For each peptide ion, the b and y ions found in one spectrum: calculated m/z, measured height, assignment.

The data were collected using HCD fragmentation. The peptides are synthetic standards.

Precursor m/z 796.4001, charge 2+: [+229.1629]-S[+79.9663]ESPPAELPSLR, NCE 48
<peaks>
175.119 [100.0] y1
288.203 [17.0] y2
375.235 [5.0] y3
397.169 [14.0] b1
472.288 [33.0] y4
585.372 [30.0] y5
613.243 [6.0] b3
785.452 [5.0] y7
882.504 [9.0] y8
979.557 [8.0] y9
1066.589 [4.0] y10
</peaks>

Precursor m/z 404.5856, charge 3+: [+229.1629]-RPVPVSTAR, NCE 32
<peaks>
175.119 [64.0] y1
193.639 [14.0] b1 2+
242.166 [5.0] b2 2+
246.156 [5.0] y2
291.700 [15.0] b3 2+
315.682 [17.0] y6 2+
340.226 [15.0] b4 2+
347.204 [6.0] y3
386.271 [7.0] b1
389.760 [14.0] b5 2+
433.276 [21.0] b6 2+
434.236 [70.0] y4
483.324 [5.0] b2
483.800 [29.0] b7 2+
519.319 [13.0] b8 2+
533.304 [37.0] y5
582.393 [5.0] b3
630.357 [100.0] y6
729.425 [3.0] y7
778.514 [3.0] b5
826.478 [28.0] y8
865.546 [4.0] b6
</peaks>

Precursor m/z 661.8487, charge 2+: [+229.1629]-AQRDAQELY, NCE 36
<peaks>
182.081 [14.0] y1
295.165 [9.0] y2
301.207 [6.0] b1
350.701 [39.0] b4 2+
386.219 [6.0] b5 2+
429.266 [8.0] b2
450.248 [27.0] b6 2+
514.770 [100.0] b7 2+
571.312 [29.0] b8 2+
585.367 [1.0] b3
700.394 [5.0] b4
771.431 [9.0] b5
894.432 [3.0] y7
899.490 [11.0] b6
1022.490 [6.0] y8
1028.532 [23.0] b7
1141.616 [2.0] b8
</peaks>

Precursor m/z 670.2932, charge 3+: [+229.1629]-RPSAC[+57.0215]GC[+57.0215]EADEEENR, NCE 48
<peaks>
175.119 [90.0] y1
193.639 [11.0] b1 2+
242.166 [10.0] b2 2+
285.682 [12.0] b3 2+
289.162 [100.0] y2
321.200 [10.0] b4 2+
386.271 [26.0] b1
418.204 [32.0] y3
429.726 [18.0] b6 2+
509.742 [25.0] b7 2+
547.247 [28.0] y4
570.356 [3.0] b3
574.263 [35.0] b8 2+
609.781 [10.0] b9 2+
641.393 [5.0] b4
667.295 [48.0] b10 2+
676.290 [42.0] y5
731.816 [7.0] b11 2+
791.317 [16.0] y6
796.338 [2.0] b12 2+
801.424 [2.0] b5
858.445 [5.0] b6
862.354 [17.0] y7
991.396 [7.0] y8
1018.476 [2.0] b7
1147.519 [3.0] b8
1151.427 [2.0] y9
1208.448 [4.0] y10
1333.583 [3.0] b10
</peaks>

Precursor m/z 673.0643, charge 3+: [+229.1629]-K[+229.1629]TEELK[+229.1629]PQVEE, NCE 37
<peaks>
148.060 [11.1] y1
277.103 [4.8] y2
294.218 [19.1] b1 2+
344.742 [12.7] b2 2+
376.171 [4.8] y3
409.263 [39.7] b3 2+
473.784 [65.1] b4 2+
504.230 [1.6] y4
530.326 [28.6] b5 2+
587.428 [20.6] b1
601.283 [41.3] y5
708.955 [100.0] b6 2+
817.518 [7.9] b3
821.511 [27.0] b8 2+
871.045 [4.8] b9 2+
935.566 [3.2] b10 2+
946.561 [30.2] b4
958.541 [14.3] y6
1059.645 [19.1] b5
1071.625 [6.4] y7
1200.667 [4.8] y8
1430.758 [3.2] y10
</peaks>

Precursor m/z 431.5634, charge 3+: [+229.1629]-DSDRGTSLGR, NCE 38
<peaks>
175.119 [56.0] y1
232.140 [17.0] y2
345.197 [25.0] b1
352.182 [16.0] b4 2+
373.717 [58.0] y7 2+
431.217 [17.0] b6 2+
432.229 [87.0] b2
474.746 [100.0] y9 2+
531.275 [14.0] b8 2+
533.304 [14.0] y5
547.256 [54.0] b3
559.786 [33.0] b9 2+
590.326 [42.0] y6
</peaks>

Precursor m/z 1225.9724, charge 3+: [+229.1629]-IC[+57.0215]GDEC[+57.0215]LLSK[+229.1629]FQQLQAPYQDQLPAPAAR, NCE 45
<peaks>
175.119 [55.0] y1
246.156 [4.0] y2
343.254 [46.0] b1
414.246 [42.0] y4
485.283 [6.0] y5
503.285 [21.0] b2
560.306 [9.0] b3
582.336 [80.0] y6
675.333 [81.0] b4
695.420 [20.0] y7
804.376 [32.0] b5
817.936 [18.0] b10 2+
823.478 [100.0] y8
891.470 [14.0] b11 2+
938.505 [12.0] y9
955.499 [15.0] b12 2+
964.407 [57.0] b6
1019.529 [13.0] b13 2+
1066.564 [7.0] y10
1076.071 [5.0] b14 2+
1077.491 [40.0] b7
1140.100 [5.0] b15 2+
1190.575 [26.0] b8
1229.627 [5.0] y11
1277.607 [10.0] b9
1326.680 [41.0] y12
1397.717 [13.0] y13
1525.776 [5.0] y14
</peaks>

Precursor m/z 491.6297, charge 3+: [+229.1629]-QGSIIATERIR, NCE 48
<peaks>
175.119 [49.0] y1
222.656 [10.0] y3 2+
287.177 [2.0] y4 2+
288.203 [17.0] y2
337.701 [2.0] y5 2+
358.229 [27.0] b1
373.219 [4.0] y6 2+
415.250 [42.0] b2
429.761 [3.0] y7 2+
444.304 [5.0] y3
486.303 [1.0] y8 2+
502.282 [100.0] b3
558.330 [2.0] y10 2+
573.347 [1.0] y4
615.366 [25.0] b4
674.394 [3.0] y5
745.432 [5.0] y6
799.488 [3.0] b6
858.516 [2.0] y7
1115.653 [1.0] y10
</peaks>

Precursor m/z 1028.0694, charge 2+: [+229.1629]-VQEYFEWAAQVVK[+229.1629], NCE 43
<peaks>
329.239 [97.0] b1
376.276 [100.0] y1
457.297 [71.0] b2
475.344 [55.0] y2
574.413 [22.0] y3
586.340 [97.0] b3
702.471 [11.0] y4
749.403 [56.0] b4
773.508 [15.0] y5
844.545 [10.0] y6
896.472 [31.0] b5
1025.514 [53.0] b6
1030.625 [5.0] y7
1159.667 [2.0] y8
1211.593 [11.0] b7
1282.631 [13.0] b8
1353.668 [5.0] b9
1481.726 [2.0] b10
</peaks>

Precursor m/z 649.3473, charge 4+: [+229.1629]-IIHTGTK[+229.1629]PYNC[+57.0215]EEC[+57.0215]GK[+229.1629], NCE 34
<peaks>
297.168 [16.0] y3 2+
297.202 [19.0] b3 2+
343.254 [9.0] b1
347.726 [15.0] b4 2+
361.689 [3.0] y4 2+
376.237 [4.0] b5 2+
376.276 [15.0] y1
403.929 [21.0] b7 3+
426.761 [4.0] b6 2+
433.297 [83.0] y2
436.280 [3.0] b8 3+
456.338 [27.0] b2
490.634 [10.0] b9 3+
506.225 [3.0] y6 2+
528.648 [24.0] b10 3+
581.992 [23.0] b11 3+
593.328 [84.0] y3
605.390 [100.0] b7 2+
625.006 [43.0] b12 3+
668.020 [39.0] b13 3+
693.305 [10.0] y9 2+
694.445 [2.0] b4
722.370 [54.0] y4
735.448 [12.0] b9 2+
792.469 [27.0] b10 2+
851.413 [13.0] y5
871.934 [3.0] y10 2+
872.484 [8.0] b11 2+
922.458 [3.0] y11 2+
937.006 [10.0] b12 2+
950.969 [10.0] y12 2+
1001.527 [17.0] b13 2+
1011.444 [6.0] y6
1125.487 [4.0] y7
1288.550 [1.0] y8
1385.603 [4.0] y9
</peaks>

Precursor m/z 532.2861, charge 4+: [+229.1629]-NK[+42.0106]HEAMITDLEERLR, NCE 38
<peaks>
175.119 [19.0] y1
222.656 [10.0] y3 2+
287.177 [40.0] y4 2+
288.203 [7.0] y2
326.192 [67.0] b3 2+
344.213 [12.0] b1
351.698 [2.0] y5 2+
390.714 [88.0] b4 2+
408.240 [100.0] y6 2+
426.232 [74.0] b5 2+
444.304 [5.0] y3
465.754 [6.0] y7 2+
491.753 [22.0] b6 2+
514.319 [53.0] b2
516.278 [28.0] y8 2+
538.275 [2.0] y13 3+
548.295 [7.0] b7 2+
572.820 [36.0] y9 2+
638.340 [48.0] y10 2+
651.378 [18.0] b3
656.332 [11.0] b9 2+
673.858 [77.0] y11 2+
702.389 [4.0] y5
738.380 [39.0] y12 2+
780.420 [3.0] b4
806.909 [5.0] y13 2+
815.473 [4.0] y6
851.457 [3.0] b5
930.500 [2.0] y7
982.498 [2.0] b6
1031.548 [5.0] y8
</peaks>

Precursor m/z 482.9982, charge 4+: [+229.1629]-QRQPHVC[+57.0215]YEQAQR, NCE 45
<peaks>
175.119 [51.0] y1
257.669 [13.0] b2 2+
292.838 [6.0] b5 3+
303.178 [9.0] y2
321.698 [15.0] b3 2+
358.229 [5.0] b1
370.224 [14.0] b4 2+
374.215 [22.0] y3
438.754 [100.0] b5 2+
488.288 [20.0] b6 2+
502.273 [17.0] y4
514.330 [12.0] b2
568.303 [6.0] b7 2+
631.316 [8.0] y5
642.388 [3.0] b3
739.441 [6.0] b4
794.379 [4.0] y6
876.500 [6.0] b5
</peaks>

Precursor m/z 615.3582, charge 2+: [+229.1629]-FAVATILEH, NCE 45
<peaks>
156.077 [100.0] y1
285.119 [6.0] y2
377.239 [24.0] b1
398.203 [1.0] y3
448.276 [44.0] b2
547.344 [36.0] b3
618.381 [33.0] b4
719.429 [23.0] b5
832.513 [2.0] b6
</peaks>

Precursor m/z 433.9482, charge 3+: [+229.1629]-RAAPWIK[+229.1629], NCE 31
<peaks>
193.639 [6.0] b1 2+
229.158 [4.0] b2 2+
264.676 [14.0] b3 2+
313.203 [12.0] b4 2+
376.276 [100.0] y1
386.750 [8.0] y4 2+
406.242 [23.0] b5 2+
462.784 [11.0] b6 2+
489.360 [72.0] y2
528.346 [7.0] b3
675.439 [15.0] y3
772.492 [13.0] y4
811.478 [10.0] b5
843.529 [3.0] y5
924.562 [4.0] b6
</peaks>